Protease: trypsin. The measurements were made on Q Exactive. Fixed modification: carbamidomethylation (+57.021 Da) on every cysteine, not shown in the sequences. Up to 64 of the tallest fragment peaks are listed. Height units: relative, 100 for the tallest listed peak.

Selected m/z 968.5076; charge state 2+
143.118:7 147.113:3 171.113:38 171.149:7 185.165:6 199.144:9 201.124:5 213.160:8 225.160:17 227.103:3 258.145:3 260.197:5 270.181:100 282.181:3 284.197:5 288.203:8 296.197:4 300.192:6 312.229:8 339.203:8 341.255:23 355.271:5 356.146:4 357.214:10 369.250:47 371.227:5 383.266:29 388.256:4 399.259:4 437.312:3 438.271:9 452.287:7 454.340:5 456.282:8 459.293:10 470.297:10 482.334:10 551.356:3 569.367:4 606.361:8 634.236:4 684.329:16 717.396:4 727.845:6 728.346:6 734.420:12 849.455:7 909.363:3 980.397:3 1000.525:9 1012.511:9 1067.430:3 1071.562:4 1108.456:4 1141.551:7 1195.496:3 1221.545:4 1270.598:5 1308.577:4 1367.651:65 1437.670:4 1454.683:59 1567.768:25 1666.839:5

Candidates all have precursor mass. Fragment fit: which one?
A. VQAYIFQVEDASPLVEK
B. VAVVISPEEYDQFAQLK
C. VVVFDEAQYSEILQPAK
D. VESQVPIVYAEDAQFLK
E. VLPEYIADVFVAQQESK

Answer: B

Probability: 0.99
Interpreted peaks:
b3 270.181
y11 1367.651
y12 1454.683
b4 369.250
b2 171.113
int(AVVI) 383.266
y13 1567.768
a4 341.255
y11++ 684.329
y6 734.420
b5 482.334
y4 459.293
int(VV) 199.144
y8 1012.511
y5 606.361
int(VVI) 312.229
int(VI) 213.160
int(VV-CO) 171.149
a2 143.118
y7 849.455
y9 1141.551
y12++ isotope 728.346
y12++ 727.845
int(VI-CO) 185.165
int(VIS) 300.192
y3-NH3 371.227
y14 1666.839
int(IS) 201.124
y10 1270.598
y2 260.197
a5 454.340
int(PEEYD) 634.236
y3 388.256
b6 569.367
y6-NH3 717.396
int(PEE) 356.146
int(VVIS) 399.259
y1 147.113
b6-H2O 551.356
int(PE) 227.103
int(VIS-H2O) 282.181